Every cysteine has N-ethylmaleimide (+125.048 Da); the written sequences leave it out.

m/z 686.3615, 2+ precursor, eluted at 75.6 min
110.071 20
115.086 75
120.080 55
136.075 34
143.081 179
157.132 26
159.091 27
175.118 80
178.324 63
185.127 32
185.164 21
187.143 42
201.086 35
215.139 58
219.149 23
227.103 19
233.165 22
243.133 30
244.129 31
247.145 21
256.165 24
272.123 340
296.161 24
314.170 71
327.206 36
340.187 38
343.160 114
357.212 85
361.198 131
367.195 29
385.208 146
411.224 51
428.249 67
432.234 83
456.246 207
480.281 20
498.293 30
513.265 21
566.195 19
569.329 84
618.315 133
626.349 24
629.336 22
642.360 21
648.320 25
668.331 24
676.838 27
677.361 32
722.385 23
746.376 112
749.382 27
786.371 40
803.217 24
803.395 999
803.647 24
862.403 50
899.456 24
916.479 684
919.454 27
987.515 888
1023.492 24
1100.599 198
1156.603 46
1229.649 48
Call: AAELALGQWAWR - 50% or AAEIALGQWAWR - 50%
The I/L forms fit the peaks equally well.
Interpreted peaks for the leading candidate:
803.395,y6
987.515,y8
916.479,y7
272.123,b3
456.246,b5
1100.599,y9
143.081,b2
385.208,b4
618.315,y4
361.198,y2
746.376,y5
357.212,a4
569.329,b6
432.234,y3
175.118,y1
115.086,a2
314.170,int(AEL)
428.249,a5
215.139,int(EL-CO)
1229.649,y10
786.371,y6-NH3
201.086,int(AE)
185.127,int(LA)
677.361,p-H2O^2+
244.129,a3
243.133,int(EL)
367.195,b4-H2O
159.091,imm(W)
157.132,int(LA-CO)
296.161,int(AEL-H2O)
899.456,y7-NH3
626.349,b7

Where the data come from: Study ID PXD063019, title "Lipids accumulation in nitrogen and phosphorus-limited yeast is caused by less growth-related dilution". The study's record names Yarrowia lipolytica and Rhodotorula toruloides. The sample: strain: IFO0880; material: cells; method: label-free data-dependent acquisition, Orbitrap Fusion Lumos. Cleavage enzyme: trypsin. The spectra were recorded with HCD fragmentation.